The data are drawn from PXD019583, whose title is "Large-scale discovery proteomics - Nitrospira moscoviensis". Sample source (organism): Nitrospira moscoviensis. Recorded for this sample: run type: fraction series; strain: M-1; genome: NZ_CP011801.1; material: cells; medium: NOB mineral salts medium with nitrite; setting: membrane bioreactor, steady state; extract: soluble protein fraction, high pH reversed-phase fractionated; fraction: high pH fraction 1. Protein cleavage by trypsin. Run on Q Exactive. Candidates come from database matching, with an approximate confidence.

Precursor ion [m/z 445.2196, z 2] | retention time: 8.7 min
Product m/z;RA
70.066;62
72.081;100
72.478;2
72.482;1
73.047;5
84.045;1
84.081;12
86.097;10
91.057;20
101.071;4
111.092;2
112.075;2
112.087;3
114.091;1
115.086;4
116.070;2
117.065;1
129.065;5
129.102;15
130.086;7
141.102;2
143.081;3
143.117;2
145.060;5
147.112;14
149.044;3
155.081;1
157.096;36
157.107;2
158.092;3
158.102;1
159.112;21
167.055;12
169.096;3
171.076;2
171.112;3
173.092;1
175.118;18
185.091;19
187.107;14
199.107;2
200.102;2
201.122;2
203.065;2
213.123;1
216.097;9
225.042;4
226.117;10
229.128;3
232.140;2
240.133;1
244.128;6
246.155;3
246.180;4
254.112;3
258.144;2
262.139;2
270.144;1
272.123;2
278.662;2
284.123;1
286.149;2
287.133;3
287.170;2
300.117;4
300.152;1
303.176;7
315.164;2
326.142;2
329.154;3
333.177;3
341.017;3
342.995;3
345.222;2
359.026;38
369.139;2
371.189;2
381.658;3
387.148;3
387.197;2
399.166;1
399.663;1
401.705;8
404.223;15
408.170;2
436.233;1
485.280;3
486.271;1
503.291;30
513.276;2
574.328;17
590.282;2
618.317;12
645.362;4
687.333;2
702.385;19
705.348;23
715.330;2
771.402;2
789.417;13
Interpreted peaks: 70.066 (immonium P) | 72.081 (immonium V) | 101.071 (internal-GA-CO) | 112.087 (immonium R-NH3) | 129.065 (internal-GA) | 157.096 (a2) | 157.107 (y1-H2O) | 158.092 (y1-NH3) | 158.102 (a2+i) | 175.118 (y1) | 185.091 (b2) | 201.122 (internal-VT) | 203.065 (internal-SD) | 229.128 (y2-NH3) | 240.133 (internal-VTG-H2O) | 244.128 (a3) | 246.155 (y2) | 254.112 (b3-H2O) | 258.144 (internal-VTG) | 272.123 (b3) | 286.149 (y3-NH3) | 300.117 (internal-PSD) | 303.176 (y3) | 369.139 (b4-H2O) | 387.148 (b4) | 387.197 (y4-NH3) | 401.705 (y8(2+)) | 404.223 (y4) | 485.280 (y5-H2O) | 503.291 (y5) | 618.317 (y6) | 687.333 (y7-H2O) | 705.348 (y7)
Suggested sequence: SPSDVTGAR - 0.99
PTMs: none
Precursor mass error: -6.1 ppm
Share of listed intensity explained: 53%
Backbone bonds with an ion: 8 of 8
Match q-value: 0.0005
Taxon: Nitrospira moscoviensis
Neutral mass: 888.425 Da
Residues whose order the peaks leave open: none
Probably co-isolated: VSGAAGTVAR, 2+, precursor 444.75. Ions: 187.107 (b2) | 315.164 (b4) | 345.222 (y3) | 574.328 (y6) | 645.362 (y7) | 702.385 (y8) | 789.417 (y9)